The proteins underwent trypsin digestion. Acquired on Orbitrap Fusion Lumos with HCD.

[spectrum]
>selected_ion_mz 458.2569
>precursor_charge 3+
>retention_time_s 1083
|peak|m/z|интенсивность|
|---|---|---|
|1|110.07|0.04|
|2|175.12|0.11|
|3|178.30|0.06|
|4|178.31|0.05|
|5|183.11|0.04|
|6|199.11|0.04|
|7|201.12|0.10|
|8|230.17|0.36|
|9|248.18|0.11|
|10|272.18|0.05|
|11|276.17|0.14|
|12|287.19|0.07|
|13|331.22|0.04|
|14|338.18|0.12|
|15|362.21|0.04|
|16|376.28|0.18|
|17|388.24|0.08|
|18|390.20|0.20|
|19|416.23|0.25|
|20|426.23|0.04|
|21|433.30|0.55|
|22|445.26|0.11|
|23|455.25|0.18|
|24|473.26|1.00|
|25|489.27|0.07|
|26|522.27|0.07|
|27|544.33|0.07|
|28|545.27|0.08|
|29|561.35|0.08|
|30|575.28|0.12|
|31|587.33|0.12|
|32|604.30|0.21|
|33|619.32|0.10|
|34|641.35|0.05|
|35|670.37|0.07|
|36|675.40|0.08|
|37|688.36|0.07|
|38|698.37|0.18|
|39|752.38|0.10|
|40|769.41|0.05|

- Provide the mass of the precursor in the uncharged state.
  Take the m/z, subtract 1.00728, multiply what remains by 3, and you get 1371.749 Da.

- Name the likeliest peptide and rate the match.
  [TMT6plex]-GEGPQNQGK[TMT6plex]
Chance of being right: 99%

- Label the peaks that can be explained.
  {"230.17": "whole tag", "287.19": "b1+", "376.28": "y1+", "388.24": "a2+", "416.23": "b2+", "433.30": "y2+", "445.26": "a3+", "455.25": "b3-H2O+", "473.26": "b3+", "544.33": "y3-NH3+", "561.35": "y3+", "670.37": "a5+", "675.40": "y4+", "698.37": "b5+"}